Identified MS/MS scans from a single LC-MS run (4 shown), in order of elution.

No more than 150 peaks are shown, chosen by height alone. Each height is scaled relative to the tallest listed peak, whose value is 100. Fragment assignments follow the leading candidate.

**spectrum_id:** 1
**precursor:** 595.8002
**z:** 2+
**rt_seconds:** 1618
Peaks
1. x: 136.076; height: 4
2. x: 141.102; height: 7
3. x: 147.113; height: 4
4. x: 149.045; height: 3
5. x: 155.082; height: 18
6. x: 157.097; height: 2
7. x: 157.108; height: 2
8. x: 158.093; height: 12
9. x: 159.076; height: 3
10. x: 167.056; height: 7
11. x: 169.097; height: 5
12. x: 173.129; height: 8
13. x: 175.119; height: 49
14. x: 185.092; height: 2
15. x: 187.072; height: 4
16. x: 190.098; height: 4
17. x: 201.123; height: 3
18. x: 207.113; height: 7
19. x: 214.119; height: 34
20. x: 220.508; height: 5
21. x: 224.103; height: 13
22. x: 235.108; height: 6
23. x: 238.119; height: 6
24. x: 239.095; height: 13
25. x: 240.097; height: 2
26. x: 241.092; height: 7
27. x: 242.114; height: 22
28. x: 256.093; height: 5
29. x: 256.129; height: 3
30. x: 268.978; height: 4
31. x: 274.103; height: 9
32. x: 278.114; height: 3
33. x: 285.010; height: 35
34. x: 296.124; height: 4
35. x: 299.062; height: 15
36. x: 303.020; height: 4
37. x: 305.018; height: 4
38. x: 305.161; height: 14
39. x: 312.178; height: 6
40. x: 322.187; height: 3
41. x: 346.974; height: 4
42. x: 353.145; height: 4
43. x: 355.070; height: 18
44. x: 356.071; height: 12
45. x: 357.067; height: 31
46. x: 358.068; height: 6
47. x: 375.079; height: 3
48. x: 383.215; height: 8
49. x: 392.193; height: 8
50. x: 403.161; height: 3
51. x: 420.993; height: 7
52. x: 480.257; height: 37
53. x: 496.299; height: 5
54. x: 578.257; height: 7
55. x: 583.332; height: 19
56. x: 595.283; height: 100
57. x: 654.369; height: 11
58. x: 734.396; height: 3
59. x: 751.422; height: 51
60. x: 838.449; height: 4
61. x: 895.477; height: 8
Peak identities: 175.119 y(1) +R, 312.178 y(2) +H, 383.215 y(3) +A, 496.299 y(4) +L, 583.332 y(5) +S, 654.369 y(6) +A, 751.422 y(7) +P, 838.449 y(8) +S, 895.477 y(9) +G, 296.124 b(3) +(pyro)-QSP, 353.145 b(4) +G, 157.108 y(1)-H2O, 158.093 y(1)-NH3, 734.396 y(7)-NH3, 278.114 b(3)-H2O, 224.103 int(SPG-H2O), 238.119 int(SPA-H2O), 242.114 int(SPG), 256.129 int(SPA), 322.187 int(LAH)
Best candidate: (pyro)-QSPGSPASLAHR
P(correct): 99%

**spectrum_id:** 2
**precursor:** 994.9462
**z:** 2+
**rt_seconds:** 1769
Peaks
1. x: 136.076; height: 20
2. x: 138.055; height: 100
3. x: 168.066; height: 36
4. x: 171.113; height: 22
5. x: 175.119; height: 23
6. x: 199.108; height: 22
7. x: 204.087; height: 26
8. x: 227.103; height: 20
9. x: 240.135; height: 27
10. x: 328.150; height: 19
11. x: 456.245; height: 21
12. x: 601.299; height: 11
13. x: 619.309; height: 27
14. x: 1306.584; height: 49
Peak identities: 175.119 y(1) +R, 199.108 b(2) +TP, 328.150 b(3) +E, 456.245 b(4) +K, 619.309 b(5) +Y, 1306.584 y(11)-CH4SO, 601.299 b(5)-H2O, 171.113 a(2), 136.076 Imm-Y
Best candidate: TPEKYPNADLTM(ox)NYC(cam)R
P(correct): 90%

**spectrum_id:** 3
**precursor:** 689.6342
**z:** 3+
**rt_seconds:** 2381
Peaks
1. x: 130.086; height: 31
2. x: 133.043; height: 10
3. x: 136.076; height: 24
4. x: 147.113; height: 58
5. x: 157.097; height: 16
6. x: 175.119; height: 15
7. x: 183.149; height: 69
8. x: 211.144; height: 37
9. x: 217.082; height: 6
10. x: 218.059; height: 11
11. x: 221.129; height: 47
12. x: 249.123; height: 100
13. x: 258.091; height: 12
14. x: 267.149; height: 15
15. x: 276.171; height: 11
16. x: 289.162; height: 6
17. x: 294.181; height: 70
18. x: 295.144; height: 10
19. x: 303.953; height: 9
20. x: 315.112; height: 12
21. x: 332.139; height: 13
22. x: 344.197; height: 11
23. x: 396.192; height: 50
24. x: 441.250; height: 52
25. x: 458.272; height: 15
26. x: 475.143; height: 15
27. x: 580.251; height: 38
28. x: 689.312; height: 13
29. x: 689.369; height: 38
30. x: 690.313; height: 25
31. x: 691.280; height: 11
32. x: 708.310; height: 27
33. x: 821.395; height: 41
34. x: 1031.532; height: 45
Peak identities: 175.119 y(1) +R, 580.251 y(5), 708.310 y(6) +Q, 821.395 y(7) +L, 1031.532 y(9) +PI, 218.059 b(2) +C(cam)G, 315.112 b(3) +P, 475.143 b(4) +C(cam), 691.280 y(6)-NH3, 133.043 a(1)
Best candidate: C(cam)GPC(cam)FNNGEPILQGTSC(cam)R
P(correct): 90%

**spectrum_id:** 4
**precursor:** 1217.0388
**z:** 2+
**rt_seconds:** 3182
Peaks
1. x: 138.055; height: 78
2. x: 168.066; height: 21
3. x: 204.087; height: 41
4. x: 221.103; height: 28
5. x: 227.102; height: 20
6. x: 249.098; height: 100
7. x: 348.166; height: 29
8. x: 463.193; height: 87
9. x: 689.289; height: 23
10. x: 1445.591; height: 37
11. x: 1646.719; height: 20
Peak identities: 1445.591 y(12), 249.098 b(2) +(pyro)-QH, 348.166 b(3) +V, 463.193 b(4) +D, 689.289 b(6) +PE, 221.103 a(2), 227.102 int(PE)
Best candidate: (pyro)-QHVDPEVTVGSDAYC(cam)NLMMQR
P(correct): 90%

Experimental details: The sample comes from Equus caballus. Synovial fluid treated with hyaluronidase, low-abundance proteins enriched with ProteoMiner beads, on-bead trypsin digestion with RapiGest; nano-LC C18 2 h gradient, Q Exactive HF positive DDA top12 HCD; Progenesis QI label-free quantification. Conditions of this sample: material: synovial fluid; health: osteoarthritis; extract: ProteoMiner low-abundance protein enrichment, on-bead tryptic digest. The digestion used trypsin.